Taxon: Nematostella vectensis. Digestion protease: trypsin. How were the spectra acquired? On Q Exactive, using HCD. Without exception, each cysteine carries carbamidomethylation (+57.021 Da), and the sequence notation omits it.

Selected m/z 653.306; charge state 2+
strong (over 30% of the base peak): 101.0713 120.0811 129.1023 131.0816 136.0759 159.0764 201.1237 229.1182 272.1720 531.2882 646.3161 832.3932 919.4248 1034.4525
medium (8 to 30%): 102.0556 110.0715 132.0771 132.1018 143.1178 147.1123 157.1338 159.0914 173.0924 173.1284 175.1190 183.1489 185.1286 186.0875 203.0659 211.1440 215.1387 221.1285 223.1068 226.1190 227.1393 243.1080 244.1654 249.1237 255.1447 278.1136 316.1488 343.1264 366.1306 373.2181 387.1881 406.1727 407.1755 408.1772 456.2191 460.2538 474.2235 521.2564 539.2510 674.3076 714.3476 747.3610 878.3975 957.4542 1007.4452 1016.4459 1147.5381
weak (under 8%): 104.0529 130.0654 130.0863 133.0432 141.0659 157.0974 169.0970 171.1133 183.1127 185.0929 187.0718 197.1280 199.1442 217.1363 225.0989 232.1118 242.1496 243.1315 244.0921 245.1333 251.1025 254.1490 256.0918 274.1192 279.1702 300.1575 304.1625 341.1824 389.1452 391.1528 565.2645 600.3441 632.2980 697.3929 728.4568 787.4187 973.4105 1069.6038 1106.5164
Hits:
* SALDSWDASTPR - 0.99
PTMs: none
Molecular formula: C55H84N16O21
Calculated monoisotopic mass: 1304.5997 Da
Matched intensity: 55%
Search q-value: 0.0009
Organism: Nematostella vectensis
Precursor neutral mass: 1304.597 Da
Specificity: one end was not made by the enzyme
Order taken from the database: S1-A2, L3-D4
Assigned peaks:
  131.08 a2
  141.07 b2-18
  157.13 int. AL-28
  159.08 b2
  159.09 imm. W
  175.12 y1
  185.13 int. AL
  187.07 int. DA
  201.12 int. LD-28
  203.07 int. DS
  229.12 int. LD
  244.17 a3
  254.15 b3-18
  255.14 y2-17
  272.17 y2
  274.12 int. SW
  300.16 int. ALD
  316.15 int. LDS
  373.22 y3
  387.19 b4
  389.15 int. DSW
  460.25 y4
  474.22 b5
  531.29 y5
  565.26 y10-18^2
  646.32 y6
  832.39 y7
  919.42 y8
  1034.45 b10
  1147.54 y10